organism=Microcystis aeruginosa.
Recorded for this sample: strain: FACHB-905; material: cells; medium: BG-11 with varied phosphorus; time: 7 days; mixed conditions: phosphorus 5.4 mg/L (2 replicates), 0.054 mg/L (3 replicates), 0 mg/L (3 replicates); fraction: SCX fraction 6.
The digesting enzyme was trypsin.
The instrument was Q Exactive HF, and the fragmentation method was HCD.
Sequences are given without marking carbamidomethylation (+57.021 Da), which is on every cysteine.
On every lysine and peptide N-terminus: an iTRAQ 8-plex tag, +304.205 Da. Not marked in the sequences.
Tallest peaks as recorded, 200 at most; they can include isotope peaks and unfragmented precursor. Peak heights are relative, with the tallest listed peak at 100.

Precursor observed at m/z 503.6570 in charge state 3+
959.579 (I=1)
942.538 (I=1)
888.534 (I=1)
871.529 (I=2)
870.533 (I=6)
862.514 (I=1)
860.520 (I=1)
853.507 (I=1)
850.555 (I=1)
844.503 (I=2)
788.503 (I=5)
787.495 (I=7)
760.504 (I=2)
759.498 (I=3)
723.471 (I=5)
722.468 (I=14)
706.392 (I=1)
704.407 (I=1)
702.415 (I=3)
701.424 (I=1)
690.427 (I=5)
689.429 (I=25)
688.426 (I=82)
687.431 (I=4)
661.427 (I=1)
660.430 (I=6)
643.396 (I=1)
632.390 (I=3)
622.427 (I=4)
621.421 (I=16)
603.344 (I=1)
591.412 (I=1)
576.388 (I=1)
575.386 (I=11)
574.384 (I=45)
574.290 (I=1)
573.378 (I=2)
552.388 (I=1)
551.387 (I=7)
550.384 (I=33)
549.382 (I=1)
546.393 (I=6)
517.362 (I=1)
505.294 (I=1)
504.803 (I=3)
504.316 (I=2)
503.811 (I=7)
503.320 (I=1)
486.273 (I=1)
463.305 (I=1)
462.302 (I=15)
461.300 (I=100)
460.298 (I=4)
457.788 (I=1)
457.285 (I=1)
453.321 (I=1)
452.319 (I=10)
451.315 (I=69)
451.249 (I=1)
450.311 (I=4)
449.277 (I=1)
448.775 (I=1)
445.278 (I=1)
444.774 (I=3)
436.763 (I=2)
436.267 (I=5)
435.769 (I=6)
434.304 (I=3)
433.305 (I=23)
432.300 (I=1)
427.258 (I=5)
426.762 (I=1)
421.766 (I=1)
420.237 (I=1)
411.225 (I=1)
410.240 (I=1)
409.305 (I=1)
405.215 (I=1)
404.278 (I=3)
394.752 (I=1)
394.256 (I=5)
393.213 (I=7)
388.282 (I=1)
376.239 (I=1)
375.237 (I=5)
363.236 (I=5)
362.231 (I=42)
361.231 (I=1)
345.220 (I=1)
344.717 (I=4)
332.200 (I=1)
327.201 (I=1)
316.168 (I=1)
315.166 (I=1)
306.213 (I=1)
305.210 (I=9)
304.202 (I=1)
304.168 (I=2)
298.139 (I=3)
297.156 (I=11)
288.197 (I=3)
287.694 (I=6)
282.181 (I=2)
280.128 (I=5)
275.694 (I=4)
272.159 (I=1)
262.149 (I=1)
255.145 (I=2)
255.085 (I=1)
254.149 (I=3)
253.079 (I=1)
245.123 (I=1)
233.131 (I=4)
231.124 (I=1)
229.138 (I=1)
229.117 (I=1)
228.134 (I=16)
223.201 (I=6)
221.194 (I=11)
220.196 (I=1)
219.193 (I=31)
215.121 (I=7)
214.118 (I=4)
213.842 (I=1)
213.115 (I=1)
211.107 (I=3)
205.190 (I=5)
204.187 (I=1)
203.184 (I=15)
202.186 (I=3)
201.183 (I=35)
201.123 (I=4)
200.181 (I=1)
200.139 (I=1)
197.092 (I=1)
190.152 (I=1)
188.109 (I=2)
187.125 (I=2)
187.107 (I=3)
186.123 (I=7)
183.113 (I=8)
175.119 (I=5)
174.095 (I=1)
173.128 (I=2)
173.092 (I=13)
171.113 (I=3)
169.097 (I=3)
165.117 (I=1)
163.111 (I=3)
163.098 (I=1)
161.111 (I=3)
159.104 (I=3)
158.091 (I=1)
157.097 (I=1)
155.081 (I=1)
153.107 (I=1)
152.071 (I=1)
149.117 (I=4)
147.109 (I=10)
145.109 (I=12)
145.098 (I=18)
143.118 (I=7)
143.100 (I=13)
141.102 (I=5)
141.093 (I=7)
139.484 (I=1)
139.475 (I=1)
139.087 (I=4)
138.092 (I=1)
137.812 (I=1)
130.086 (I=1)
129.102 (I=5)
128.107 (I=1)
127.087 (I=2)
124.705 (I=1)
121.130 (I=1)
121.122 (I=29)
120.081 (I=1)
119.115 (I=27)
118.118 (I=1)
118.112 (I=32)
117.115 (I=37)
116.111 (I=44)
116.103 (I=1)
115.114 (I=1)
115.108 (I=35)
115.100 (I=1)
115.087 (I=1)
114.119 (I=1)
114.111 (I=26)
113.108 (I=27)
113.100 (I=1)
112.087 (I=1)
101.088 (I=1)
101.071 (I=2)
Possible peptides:
#1 GVLNVTAVK, 0.99
Formula: C54[13C]14H121N17[15N]2O18
Monoisotopic mass: 1507.9547 Da
Precursor mass error: -3.7 ppm
Matched intensity: 72%
Backbone bonds with an ion: 8 of 8
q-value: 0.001
Taxon: Microcystis aeruginosa
Residues whose order the peaks leave open: none
Explained peaks: 113.11 is reporter, 114.11 is reporter, 114.12 is reporter, 115.11 is reporter, 115.11 is reporter, 116.10 is reporter, 116.11 is reporter, 117.12 is reporter, 118.11 is reporter, 118.12 is reporter, 119.12 is reporter, 121.12 is reporter, 143.12 is internal AV-CO, 145.10 is internal TA-CO, 155.08 is internal TA-H2O, 171.11 is internal AV, 173.09 is internal TA, 173.13 is internal VT-CO, 174.10 is internal TA+i, 183.11 is internal VT-H2O, 186.12 is internal NV-CO, 187.13 is internal NV-CO+i, 200.14 is internal LN-CO, 201.12 is internal VT, 214.12 is internal NV, 228.13 is internal LN, 229.14 is internal LN+i, 254.15 is internal VTA-H2O, 272.16 is internal VTA, 275.69 is y(2)^2, 297.16 is internal NVT-H2O, 305.21 is cleaved tag, 306.21 is cleaved tag+i, 315.17 is internal NVT, 327.20 is internal VLN, 362.23 is b(1), 363.24 is b(1)+i, 433.31 is a(2), 434.30 is a(2)+i, 451.32 is y(1), 452.32 is y(1)+i, 453.32 is y(1)+2i, 461.30 is b(2), 462.30 is b(2)+i, 463.31 is b(2)+2i, 546.39 is a(3), 550.38 is y(2), 551.39 is y(2)+i, 552.39 is y(2)+2i, 574.38 is b(3), 575.39 is b(3)+i, 576.39 is b(3)+2i, 621.42 is y(3), 622.43 is y(3)+i, 660.43 is a(4), 661.43 is a(4)+i, 688.43 is b(4), 689.43 is b(4)+i, 690.43 is b(4)+2i, 722.47 is y(4), 723.47 is y(4)+i, 759.50 is a(5), 760.50 is a(5)+i, 787.50 is b(5), 788.50 is b(5)+i, 870.53 is b(6)-H2O, 871.53 is b(6)-H2O+i, 888.53 is b(6), 959.58 is b(7)